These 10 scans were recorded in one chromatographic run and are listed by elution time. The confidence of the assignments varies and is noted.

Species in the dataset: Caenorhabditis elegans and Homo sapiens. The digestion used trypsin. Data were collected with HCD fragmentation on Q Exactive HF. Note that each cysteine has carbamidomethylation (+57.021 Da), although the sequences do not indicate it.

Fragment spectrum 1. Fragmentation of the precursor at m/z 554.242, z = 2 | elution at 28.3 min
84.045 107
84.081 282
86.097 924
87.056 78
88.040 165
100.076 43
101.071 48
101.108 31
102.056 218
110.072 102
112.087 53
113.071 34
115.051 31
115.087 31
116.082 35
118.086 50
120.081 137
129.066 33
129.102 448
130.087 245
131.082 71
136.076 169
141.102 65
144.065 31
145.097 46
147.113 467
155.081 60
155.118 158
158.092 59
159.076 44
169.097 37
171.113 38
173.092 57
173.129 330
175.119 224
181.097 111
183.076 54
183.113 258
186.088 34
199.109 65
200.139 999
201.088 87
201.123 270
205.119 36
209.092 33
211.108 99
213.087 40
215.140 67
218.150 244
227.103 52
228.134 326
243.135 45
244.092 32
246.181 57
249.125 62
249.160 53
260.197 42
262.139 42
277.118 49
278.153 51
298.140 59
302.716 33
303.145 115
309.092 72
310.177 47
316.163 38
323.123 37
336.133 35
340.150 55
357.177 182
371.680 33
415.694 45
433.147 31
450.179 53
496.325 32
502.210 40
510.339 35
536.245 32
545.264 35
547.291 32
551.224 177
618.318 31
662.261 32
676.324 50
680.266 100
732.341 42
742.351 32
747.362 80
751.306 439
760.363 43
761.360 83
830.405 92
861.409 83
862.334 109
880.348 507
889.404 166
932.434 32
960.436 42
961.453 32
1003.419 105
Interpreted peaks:
  175.119 y1
  450.179 y3
  551.224 y4
  680.266 y5
  751.306 y6
  880.348 y7
  228.134 b2
  357.177 b3
  158.092 y1-NH3
  433.147 y3-NH3
  662.261 y5-H2O
  862.334 y7-H2O
  211.108 b2-NH3
  340.150 b3-NH3
  87.056 a1
  200.139 a2
  84.045 Imm-E-H2O
  86.097 Imm-L/I
  102.056 Imm-E
  112.087 Imm-R-NH3
Putative peptide: NLEAETN(deam)CR
Conf.: 0.99
Modifications: deamidation on N7
Source protein: K Homology domain-containing protein (vgln-1, Q17832)
Organism: Caenorhabditis elegans
Precursor neutral mass: 1106.469 Da

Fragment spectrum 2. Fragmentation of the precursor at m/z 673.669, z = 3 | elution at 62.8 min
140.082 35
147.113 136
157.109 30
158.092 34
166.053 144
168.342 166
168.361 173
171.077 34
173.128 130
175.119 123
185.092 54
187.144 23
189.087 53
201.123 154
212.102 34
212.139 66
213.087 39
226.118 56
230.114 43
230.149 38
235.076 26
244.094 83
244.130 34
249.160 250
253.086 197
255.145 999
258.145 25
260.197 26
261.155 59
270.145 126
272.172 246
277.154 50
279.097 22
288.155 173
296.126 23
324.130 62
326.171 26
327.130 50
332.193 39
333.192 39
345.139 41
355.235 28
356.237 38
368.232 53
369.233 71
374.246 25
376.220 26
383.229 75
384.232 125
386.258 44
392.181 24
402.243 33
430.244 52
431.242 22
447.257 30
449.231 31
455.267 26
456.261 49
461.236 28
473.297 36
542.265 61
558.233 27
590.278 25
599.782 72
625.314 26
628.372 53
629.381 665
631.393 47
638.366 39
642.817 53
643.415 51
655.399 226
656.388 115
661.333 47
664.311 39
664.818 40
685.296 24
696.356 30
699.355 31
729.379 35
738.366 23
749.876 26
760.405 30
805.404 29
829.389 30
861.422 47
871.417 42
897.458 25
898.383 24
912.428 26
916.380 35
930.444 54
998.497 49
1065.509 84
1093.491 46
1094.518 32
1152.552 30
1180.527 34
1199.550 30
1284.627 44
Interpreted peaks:
  147.113 y1
  261.155 y2
  332.193 y3
  461.236 y4
  590.278 y5
  861.422 y8
  998.497 y9
  1284.627 y12
  642.817 y12^2
  699.355 y13^2
  749.876 y14^2
  871.417 y16^2
  277.154 b2
  392.181 b3
  244.130 y2-NH3
  805.404 y15-NH3^2
  249.160 a2
Putative peptide: LYDQTLGTQHGTIEEANK picked at isotope +1
Conf.: 0.90
Modifications: none
Source protein: Small ribosomal subunit protein mS26 (mrps-26, Q95QS3)
Organism: Caenorhabditis elegans
Precursor neutral mass: 2017.985 Da (M+1 peak)

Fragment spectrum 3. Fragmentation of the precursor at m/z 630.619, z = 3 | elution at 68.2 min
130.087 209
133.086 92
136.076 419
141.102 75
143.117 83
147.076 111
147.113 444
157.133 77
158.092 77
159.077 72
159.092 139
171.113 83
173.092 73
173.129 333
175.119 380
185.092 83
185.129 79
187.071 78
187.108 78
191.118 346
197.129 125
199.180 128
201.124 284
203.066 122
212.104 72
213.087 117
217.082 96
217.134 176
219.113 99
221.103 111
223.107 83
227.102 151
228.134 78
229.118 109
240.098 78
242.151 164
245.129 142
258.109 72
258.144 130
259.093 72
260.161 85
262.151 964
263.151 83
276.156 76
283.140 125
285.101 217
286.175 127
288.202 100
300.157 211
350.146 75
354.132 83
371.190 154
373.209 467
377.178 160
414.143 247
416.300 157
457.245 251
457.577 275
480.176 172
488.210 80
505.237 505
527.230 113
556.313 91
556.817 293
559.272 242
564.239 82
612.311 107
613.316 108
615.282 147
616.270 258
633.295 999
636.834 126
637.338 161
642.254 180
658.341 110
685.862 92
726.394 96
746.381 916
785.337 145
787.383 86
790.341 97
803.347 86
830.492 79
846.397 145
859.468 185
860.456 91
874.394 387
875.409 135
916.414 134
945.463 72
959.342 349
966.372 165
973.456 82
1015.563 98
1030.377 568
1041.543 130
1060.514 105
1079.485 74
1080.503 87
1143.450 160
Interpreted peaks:
  175.119 y1
  262.151 y2
  377.178 y3
  505.237 y4
  633.295 y5
  746.381 y6
  859.468 y7
  285.101 b2
  414.143 b3
  527.230 b4
  642.254 b5
  959.342 b8
  480.176 b8^2
  1030.377 b9
  1143.450 b10
  158.092 y1-NH3
  245.129 y2-NH3
  488.210 y4-NH3
  615.282 y5-H2O
  616.270 y5-NH3
  457.245 y8-NH3^2
  221.103 b2-CH4SO
  350.146 b3-CH4SO
  300.157 internal-DAL
Putative peptide: M(ox)HELDSDDALLQQDSR picked at isotope +1
Conf.: 0.90
Other contenders: MH(ox)ELDSDDALLQQDSR picked at isotope +1 [0.05]
The site of the modification is ambiguous.
Modifications: oxidation on M1
Precursor neutral mass: 1888.835 Da (M+1 peak)

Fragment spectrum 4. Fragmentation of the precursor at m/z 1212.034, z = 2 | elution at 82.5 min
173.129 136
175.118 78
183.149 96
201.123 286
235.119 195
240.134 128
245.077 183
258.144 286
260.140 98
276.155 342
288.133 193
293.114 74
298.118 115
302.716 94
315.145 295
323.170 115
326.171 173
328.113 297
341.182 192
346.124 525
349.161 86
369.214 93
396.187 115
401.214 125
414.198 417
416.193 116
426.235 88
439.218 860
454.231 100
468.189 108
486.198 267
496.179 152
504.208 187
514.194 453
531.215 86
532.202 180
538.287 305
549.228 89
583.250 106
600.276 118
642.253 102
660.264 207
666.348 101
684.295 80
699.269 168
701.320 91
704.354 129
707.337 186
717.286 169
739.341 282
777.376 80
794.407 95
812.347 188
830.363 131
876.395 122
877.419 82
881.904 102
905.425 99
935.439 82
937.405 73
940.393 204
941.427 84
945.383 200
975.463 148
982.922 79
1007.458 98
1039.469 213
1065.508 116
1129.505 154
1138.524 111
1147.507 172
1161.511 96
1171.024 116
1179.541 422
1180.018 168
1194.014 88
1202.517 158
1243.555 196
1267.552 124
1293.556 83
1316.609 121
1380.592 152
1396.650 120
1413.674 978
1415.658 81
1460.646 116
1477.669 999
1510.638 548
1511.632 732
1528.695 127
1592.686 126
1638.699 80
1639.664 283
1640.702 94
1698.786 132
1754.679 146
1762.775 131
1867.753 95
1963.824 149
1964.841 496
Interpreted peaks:
  276.155 y2
  439.218 y3
  538.287 y4
  666.348 y5
  794.407 y6
  941.427 y7
  1129.505 y9
  1243.555 y10
  1477.669 y12
  739.341 y12^2
  1592.686 y13
  1762.775 y15
  881.904 y15^2
  245.077 b2
  346.124 b3
  532.202 b4
  660.264 b5
  717.286 b6
  830.363 b7
  945.383 b8
  1293.556 b11
  1380.592 b12
  258.144 y2-H2O
  777.376 y6-NH3
  1413.674 y12-CH4SO
  1460.646 y12-NH3
  707.337 y12-CH4SO^2
  1528.695 y13-CH4SO
  937.405 y16-NH3^2
  328.113 b3-H2O
  514.194 b4-H2O
  642.253 b5-H2O
  699.269 b6-H2O
  812.347 b7-H2O
  1161.511 b10-H2O
  1867.753 b16-NH3
  504.208 a4
  1179.541 precursor-CH4SO^2
  1202.517 precursor-H2O^2
  235.119 internal-PH
  260.140 internal-TW-CO
  288.133 internal-TW
  293.114 internal-YE
  315.145 internal-WQ
  326.171 internal-LDP
  349.161 internal-PHN
  414.198 internal-QGLD
  416.193 internal-TWQ
  531.215 internal-DTWQ
Putative peptide: EDTWQGLDPHNSTM(ox)QQVYEK picked at isotope +1
Conf.: 0.99
Modifications: oxidation on M14
Source protein: Rab GDP dissociation inhibitor (gdi-1, Q2V4S2)
Organism: Caenorhabditis elegans
Precursor neutral mass: 2422.053 Da (M+1 peak)

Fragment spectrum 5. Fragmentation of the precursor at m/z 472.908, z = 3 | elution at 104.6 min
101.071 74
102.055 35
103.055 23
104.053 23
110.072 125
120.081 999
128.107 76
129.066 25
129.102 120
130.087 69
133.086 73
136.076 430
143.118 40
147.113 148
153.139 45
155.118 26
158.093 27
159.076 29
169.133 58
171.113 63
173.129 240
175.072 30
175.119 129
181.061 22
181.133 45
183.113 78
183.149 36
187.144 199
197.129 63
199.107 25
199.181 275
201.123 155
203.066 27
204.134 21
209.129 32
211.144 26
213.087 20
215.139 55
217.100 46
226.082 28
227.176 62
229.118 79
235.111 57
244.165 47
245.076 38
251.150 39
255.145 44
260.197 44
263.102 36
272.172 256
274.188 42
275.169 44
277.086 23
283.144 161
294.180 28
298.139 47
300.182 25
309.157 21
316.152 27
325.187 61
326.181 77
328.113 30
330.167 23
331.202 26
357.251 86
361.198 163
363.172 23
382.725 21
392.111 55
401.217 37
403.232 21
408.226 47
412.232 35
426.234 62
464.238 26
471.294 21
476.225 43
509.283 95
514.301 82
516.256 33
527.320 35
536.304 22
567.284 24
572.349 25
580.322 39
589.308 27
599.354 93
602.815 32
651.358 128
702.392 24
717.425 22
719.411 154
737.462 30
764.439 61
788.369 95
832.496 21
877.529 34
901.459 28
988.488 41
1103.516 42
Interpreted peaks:
  175.119 y1
  272.172 y2
  401.217 y3
  514.301 y4
  651.358 y5
  326.181 y5^2
  764.439 y6
  382.725 y6^2
  877.529 y7
  263.102 b2
  158.093 y1-NH3
  255.145 y2-NH3
  235.111 a2
  392.111 internal-DEM(ox)
  102.055 Imm-E
  104.053 Imm-M
  110.072 Imm-H
  120.081 Imm-F
Putative peptide: FDEM(ox)LLHLEPR picked at isotope +1
Conf.: 0.99
Modifications: oxidation on M4
Source protein: Uncharacterized protein C45G9.5 (C45G9.5, Q09278)
Organism: Caenorhabditis elegans
Precursor neutral mass: 1415.702 Da (M+1 peak)

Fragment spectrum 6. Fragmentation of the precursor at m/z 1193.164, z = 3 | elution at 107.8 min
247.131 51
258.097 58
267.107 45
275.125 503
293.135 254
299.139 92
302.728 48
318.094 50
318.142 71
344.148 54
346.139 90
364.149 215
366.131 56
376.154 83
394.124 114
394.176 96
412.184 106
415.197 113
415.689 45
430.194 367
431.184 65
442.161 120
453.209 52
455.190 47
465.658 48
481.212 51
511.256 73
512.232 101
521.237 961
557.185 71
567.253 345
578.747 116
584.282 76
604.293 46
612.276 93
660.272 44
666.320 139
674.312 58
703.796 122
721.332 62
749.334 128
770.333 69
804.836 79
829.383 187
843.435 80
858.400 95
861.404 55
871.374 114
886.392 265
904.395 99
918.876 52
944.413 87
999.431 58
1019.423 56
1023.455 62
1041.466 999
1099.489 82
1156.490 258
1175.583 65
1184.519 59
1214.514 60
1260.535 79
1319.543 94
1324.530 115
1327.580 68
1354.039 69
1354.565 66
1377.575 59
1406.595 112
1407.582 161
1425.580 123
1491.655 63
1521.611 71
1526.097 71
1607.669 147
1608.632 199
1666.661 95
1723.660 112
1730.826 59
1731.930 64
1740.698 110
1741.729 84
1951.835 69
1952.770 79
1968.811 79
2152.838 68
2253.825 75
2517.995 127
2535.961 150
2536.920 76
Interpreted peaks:
  293.135 y2
  430.194 y3
  567.253 y4
  666.320 y5
  829.383 y6
  415.197 y6^2
  944.413 y7
  1041.466 y8
  521.237 y8^2
  1156.490 y9
  578.747 y9^2
  1319.543 y10
  660.272 y10^2
  1406.595 y11
  703.796 y11^2
  1521.611 y12
  1608.632 y13
  804.836 y13^2
  1723.660 y14
  918.876 y15^2
  364.149 b3
  1324.530 b11
  1425.580 b12
  1740.698 b15
  1968.811 b17
  275.125 y2-H2O
  412.184 y3-H2O
  1023.455 y8-H2O
  512.232 y8-H2O^2
  346.139 b3-H2O
  1407.582 b12-H2O
  1607.669 b14-H2O
  1019.423 b18-H2O^2
  2517.995 b22-H2O
  267.107 internal-HE
  318.094 internal-DSD
  366.131 internal-DSY
  394.124 internal-YDD
  442.161 internal-YYD
  455.190 internal-TSHE
  557.185 internal-YYDD
  612.276 internal-PDYVH
  749.334 internal-PDYVHH
Putative peptide: EAYYDDLTSHETSLDLDSDSYDPDYVHHHH picked at isotope +1
Conf.: 0.99
Modifications: none
Source protein: NADH dehydrogenase [ubiquinone] 1 alpha subcomplex subunit 10, mitochondrial (nuo-4, Q21233)
Organism: Caenorhabditis elegans
Precursor neutral mass: 3576.470 Da (M+1 peak)

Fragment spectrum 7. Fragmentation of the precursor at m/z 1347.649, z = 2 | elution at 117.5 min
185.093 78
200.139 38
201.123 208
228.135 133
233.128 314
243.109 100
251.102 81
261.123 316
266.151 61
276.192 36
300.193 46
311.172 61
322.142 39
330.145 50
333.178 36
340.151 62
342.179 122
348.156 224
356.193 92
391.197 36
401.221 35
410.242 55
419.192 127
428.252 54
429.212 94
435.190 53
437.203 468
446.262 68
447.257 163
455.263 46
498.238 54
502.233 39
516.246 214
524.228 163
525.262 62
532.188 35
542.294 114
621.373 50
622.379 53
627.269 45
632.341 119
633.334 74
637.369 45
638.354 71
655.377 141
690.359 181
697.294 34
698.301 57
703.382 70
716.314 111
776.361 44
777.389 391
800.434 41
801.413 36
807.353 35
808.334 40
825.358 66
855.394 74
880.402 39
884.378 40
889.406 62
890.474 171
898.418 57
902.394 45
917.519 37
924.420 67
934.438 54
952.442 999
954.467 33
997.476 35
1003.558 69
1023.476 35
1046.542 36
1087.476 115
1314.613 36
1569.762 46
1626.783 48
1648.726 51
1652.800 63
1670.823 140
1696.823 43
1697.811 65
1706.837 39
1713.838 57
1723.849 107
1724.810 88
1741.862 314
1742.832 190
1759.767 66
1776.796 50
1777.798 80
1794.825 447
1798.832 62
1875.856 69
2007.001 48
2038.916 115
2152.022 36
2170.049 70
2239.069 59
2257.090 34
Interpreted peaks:
  340.151 y3
  437.203 y4
  855.394 y8
  952.442 y9
  1023.476 y10
  1648.726 y16
  1776.796 y17
  1875.856 y18
  2038.916 y19
  2152.022 y20
  201.123 b2
  300.193 b3
  428.252 b4
  542.294 b5
  655.377 b6
  917.519 b8
  1569.762 b14
  1670.823 b15
  1741.862 b16
  2007.001 b19
  2170.049 b20
  2257.090 b21
  322.142 y3-H2O
  419.192 y4-H2O
  934.438 y9-H2O
  1759.767 y17-NH3
  410.242 b4-H2O
  525.262 b5-NH3
  637.369 b6-H2O
  638.354 b6-NH3
  800.434 b7-H2O
  801.413 b7-NH3
  1652.800 b15-H2O
  1723.849 b16-H2O
  1724.810 b16-NH3
  2239.069 b21-H2O
  185.093 internal-SP
  200.139 internal-VQ-CO
  228.135 internal-VQ
  233.128 internal-PY-CO
  243.109 internal-QN
  251.102 internal-YS
  261.123 internal-PY
  266.151 internal-APP
  330.145 internal-YSP-H2O
  342.179 internal-VQN
  348.156 internal-YSP
  356.193 internal-QNI
  391.197 internal-NIY
  429.212 internal-PPAY
  435.190 internal-SPYS
  455.263 internal-VQNI
  516.246 internal-PPAYS
  1777.798 y17 M+1
Putative peptide: TVVQNIYVQTNDHGTAPPAYSPYSA picked at isotope +1
Conf.: 0.99
Modifications: none
Source protein: UPF0057 membrane protein ZK632.10 (ZK632.10, P34655)
Organism: Caenorhabditis elegans
Precursor neutral mass: 2693.283 Da (M+1 peak)

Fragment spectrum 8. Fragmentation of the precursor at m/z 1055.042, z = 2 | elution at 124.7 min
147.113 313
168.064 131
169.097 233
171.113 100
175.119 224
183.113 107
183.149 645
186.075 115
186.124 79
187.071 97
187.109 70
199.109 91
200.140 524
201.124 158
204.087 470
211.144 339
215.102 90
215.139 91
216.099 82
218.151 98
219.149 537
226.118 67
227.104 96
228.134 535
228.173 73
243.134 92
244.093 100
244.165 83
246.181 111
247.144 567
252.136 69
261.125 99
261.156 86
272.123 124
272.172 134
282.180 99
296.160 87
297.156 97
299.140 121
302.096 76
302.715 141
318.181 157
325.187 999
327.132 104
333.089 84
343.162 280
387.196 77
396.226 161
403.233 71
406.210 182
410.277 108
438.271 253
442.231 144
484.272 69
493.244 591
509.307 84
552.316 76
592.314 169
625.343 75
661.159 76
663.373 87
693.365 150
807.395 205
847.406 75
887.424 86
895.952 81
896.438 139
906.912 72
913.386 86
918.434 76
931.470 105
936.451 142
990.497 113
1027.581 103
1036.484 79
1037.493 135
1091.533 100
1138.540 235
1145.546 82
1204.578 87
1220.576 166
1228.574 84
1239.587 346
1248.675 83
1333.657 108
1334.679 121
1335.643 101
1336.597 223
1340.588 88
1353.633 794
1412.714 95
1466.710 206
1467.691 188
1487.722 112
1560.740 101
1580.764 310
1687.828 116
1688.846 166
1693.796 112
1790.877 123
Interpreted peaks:
  147.113 y1
  246.181 y2
  406.210 y3
  493.244 y4
  592.314 y5
  693.365 y6
  807.395 y7
  936.451 y8
  1037.493 y9
  1138.540 y10
  1239.587 y11
  1353.633 y12
  1466.710 y13
  1580.764 y14
  1790.877 y16
  895.952 y16^2
  931.470 y17^2
  247.144 b2
  318.181 b3
  228.173 y2-H2O
  918.434 y8-H2O
  1336.597 y12-NH3
  625.343 b6-NH3
  219.149 a2
  282.180 internal-API
  325.187 internal-PIN
  396.226 internal-APIN
  438.271 internal-PINI
  552.316 internal-PININ
Putative peptide: FVAPININTTTENTVSCVK picked at isotope +1
Conf.: 0.99
Modifications: only the fixed ones
Source protein: PolyA-specific ribonuclease subunit panl-2 (panl-2, P53015)
Organism: Caenorhabditis elegans
Precursor neutral mass: 2108.069 Da (M+1 peak)

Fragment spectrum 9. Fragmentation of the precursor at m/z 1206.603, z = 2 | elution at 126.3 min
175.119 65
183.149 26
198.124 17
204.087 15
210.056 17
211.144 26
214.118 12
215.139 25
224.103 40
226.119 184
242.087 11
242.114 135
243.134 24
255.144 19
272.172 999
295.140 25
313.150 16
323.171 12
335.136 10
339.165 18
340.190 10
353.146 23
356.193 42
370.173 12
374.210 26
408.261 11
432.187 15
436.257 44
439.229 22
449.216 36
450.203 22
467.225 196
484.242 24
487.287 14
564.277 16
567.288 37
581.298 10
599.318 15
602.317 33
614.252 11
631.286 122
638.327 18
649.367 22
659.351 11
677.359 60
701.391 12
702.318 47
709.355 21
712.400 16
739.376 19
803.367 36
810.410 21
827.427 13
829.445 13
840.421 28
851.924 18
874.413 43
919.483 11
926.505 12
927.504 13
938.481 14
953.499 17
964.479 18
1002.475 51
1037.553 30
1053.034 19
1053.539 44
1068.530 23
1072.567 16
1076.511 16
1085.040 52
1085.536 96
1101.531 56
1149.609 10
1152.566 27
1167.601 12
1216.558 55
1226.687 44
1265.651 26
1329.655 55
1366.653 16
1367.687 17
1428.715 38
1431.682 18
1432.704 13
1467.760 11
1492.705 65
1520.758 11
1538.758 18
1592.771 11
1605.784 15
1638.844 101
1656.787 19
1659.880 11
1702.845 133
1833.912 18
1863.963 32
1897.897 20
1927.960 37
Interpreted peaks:
  175.119 y1
  272.172 y2
  631.286 y5
  702.318 y6
  803.367 y7
  874.413 y8
  1002.475 y9
  1101.531 y10
  1216.558 y11
  1329.655 y12
  1492.705 y13
  1605.784 y14
  1702.845 y15
  851.924 y15^2
  1927.960 y17
  964.479 y17^2
  1085.040 y20^2
  243.134 b2
  340.190 b3
  484.242 b5
  581.298 b6
  709.355 b7
  919.483 b9
  255.144 y2-NH3
  370.173 y3-NH3
  567.288 y5-CH4SO
  614.252 y5-NH3
  638.327 y6-CH4SO
  739.376 y7-CH4SO
  810.410 y8-CH4SO
  1152.566 y11-CH4SO
  1265.651 y12-CH4SO
  1428.715 y13-CH4SO
  1638.844 y15-CH4SO
  1863.963 y17-CH4SO
  1053.034 y20-CH4SO^2
  1076.511 y20-NH3^2
  1520.758 b14-NH3
  215.139 a2
  183.149 internal-PI-CO
  198.124 internal-PQ-CO
  211.144 internal-PI
  224.103 internal-PGS-H2O
  226.119 internal-PQ
  242.114 internal-PGS
  295.140 internal-SPQ-H2O
  313.150 internal-SPQ
  323.171 internal-PQP
  339.165 internal-PGSP
  374.210 internal-PIY
  436.257 internal-PQPI
  467.225 internal-PGSPQ
  564.277 internal-PGSPQP
  599.318 internal-PQPIY
  602.317 internal-PIYLD
  701.391 internal-PIYLDV
  712.400 internal-PQPIYL
  1053.539 y20-CH4SO^2 M+1
  1085.536 y20^2 M+1
Putative peptide: IEPGSPQPIYLDVQATAPM(ox)DPR picked at isotope +1
Conf.: 0.75
Other contenders: IEPGSPQPIYLDVQATAP(ox)MDPR picked at isotope +1 [0.20]
The site of the modification is ambiguous.
Source protein: cysteine desulfurase (nfs-1, O61741)
Organism: Caenorhabditis elegans
Precursor neutral mass: 2411.191 Da (M+1 peak)

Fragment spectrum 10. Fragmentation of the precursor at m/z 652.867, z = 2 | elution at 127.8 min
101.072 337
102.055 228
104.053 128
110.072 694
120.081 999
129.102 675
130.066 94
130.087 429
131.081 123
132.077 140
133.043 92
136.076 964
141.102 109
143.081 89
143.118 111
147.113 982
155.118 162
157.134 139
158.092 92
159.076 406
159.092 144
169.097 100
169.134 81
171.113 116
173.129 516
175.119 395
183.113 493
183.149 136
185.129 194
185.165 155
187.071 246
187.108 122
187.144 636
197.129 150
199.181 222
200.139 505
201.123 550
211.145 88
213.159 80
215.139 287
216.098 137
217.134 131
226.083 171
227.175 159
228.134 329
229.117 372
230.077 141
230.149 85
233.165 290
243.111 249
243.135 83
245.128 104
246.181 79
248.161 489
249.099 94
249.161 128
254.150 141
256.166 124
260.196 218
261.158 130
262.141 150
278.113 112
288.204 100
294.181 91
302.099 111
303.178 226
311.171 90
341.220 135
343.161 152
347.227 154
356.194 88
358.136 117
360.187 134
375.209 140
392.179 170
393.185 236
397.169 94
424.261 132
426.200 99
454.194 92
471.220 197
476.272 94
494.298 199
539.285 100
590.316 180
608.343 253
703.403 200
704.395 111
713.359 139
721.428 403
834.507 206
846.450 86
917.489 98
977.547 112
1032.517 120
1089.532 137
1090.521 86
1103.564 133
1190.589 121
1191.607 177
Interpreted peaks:
  147.113 y1
  248.161 y2
  347.227 y3
  494.298 y4
  608.343 y5
  721.428 y6
  834.507 y7
  229.117 b2
  343.161 b3
  471.220 b4
  129.102 y1-H2O
  130.087 y1-NH3
  230.149 y2-H2O
  704.395 y6-NH3
  454.194 b4-NH3
  201.123 a2
  341.220 internal-LIN
  356.194 internal-NQL
  358.136 internal-N(deam)NQ
  101.072 Imm-Q
  120.081 Imm-F
Putative peptide: IN(deam)NQLINFVTK
Conf.: 0.95
Modifications: deamidation on N2
Source protein: TPM domain-containing protein (CELE_Y12A6A.1, Q9XXJ4)
Organism: Caenorhabditis elegans
Precursor neutral mass: 1303.719 Da